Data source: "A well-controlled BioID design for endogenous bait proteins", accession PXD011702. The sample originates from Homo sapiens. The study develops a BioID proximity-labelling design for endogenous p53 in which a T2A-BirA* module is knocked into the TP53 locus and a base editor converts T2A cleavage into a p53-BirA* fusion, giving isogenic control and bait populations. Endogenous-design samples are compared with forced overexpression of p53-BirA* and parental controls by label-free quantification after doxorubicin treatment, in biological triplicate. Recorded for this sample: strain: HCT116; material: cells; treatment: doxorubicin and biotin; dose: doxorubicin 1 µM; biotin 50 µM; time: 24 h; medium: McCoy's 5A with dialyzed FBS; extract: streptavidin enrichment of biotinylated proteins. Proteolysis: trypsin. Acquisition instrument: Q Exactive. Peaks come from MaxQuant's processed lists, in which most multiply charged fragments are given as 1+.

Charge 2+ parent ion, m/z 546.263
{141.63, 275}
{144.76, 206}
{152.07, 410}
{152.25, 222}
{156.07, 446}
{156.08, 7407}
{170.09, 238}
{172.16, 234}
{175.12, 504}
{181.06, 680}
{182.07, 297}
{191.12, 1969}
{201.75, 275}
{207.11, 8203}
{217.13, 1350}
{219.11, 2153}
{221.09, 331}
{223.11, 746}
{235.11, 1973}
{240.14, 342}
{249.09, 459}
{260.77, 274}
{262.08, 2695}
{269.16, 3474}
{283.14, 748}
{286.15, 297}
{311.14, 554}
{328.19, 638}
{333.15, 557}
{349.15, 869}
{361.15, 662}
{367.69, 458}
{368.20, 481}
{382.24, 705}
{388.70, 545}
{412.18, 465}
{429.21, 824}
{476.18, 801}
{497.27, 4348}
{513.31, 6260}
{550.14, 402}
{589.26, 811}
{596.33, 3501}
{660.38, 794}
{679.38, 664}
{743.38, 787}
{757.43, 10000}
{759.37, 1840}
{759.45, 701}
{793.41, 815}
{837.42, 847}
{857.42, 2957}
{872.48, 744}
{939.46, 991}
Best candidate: AYNM(ox)VDIIH (99%)
PTMs: oxidation on M4
Elemental formula: C48H74N12O15S
Calculated mass: 1090.5117 Da
Share of listed intensity explained: 54%
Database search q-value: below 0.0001
Neutral mass: 1090.511 Da
Residues whose order the peaks leave open: A1-Y2
Fragment annotation: y1+ at 156.08, y2+ at 269.16, y3+ at 382.24, y4+ at 497.27, y5+ at 596.33, y6+ at 743.38, y7+ at 857.42, y7++ at 429.21, b2+ at 235.11, b3+ at 349.15, y4-H2O++ at 240.14, y6-CH4SO+ at 679.38, y7-CH4SO+ at 793.41, b7-CH4SO+ at 759.37, a2+ at 207.11, int. NM(ox) at 262.08, int. VDI at 328.19, int. NM(ox)V at 361.15, int. NM(ox)VD at 476.18